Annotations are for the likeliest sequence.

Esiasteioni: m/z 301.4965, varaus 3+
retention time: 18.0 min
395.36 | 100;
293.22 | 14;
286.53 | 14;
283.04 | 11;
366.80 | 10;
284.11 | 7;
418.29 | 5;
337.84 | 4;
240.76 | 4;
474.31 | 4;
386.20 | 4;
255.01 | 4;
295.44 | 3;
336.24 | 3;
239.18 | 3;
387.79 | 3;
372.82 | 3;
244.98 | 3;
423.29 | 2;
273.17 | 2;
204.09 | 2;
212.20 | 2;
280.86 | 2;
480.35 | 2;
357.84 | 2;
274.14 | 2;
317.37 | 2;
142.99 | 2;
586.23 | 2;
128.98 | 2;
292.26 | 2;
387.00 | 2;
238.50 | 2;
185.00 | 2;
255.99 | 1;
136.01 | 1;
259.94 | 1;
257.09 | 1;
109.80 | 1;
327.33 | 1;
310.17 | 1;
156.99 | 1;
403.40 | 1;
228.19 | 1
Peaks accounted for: y2 = 204.09; y4++ = 240.76; y5++ = 337.84; y6++ or a3 = 395.36; b3 = 423.29; y4 = 480.35
Hits:
1. IDH[+57.0215]YLGK (toss-up)
2. [+57.0215]-IDHYLGK (long shot)
3. ID[+57.0215]HYLGK (long shot)
Precursor neutral mass: 901.468 Da

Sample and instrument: The sample is from Homo sapiens. Sample details: genotype: G6PD site-specific acetyl-lysine K89; extract: in-gel trypsin digest of G6PD band. The digestion used trypsin. These are CID spectra acquired on LTQ Orbitrap. Expect fragment mass errors of up to 0.5 m/z.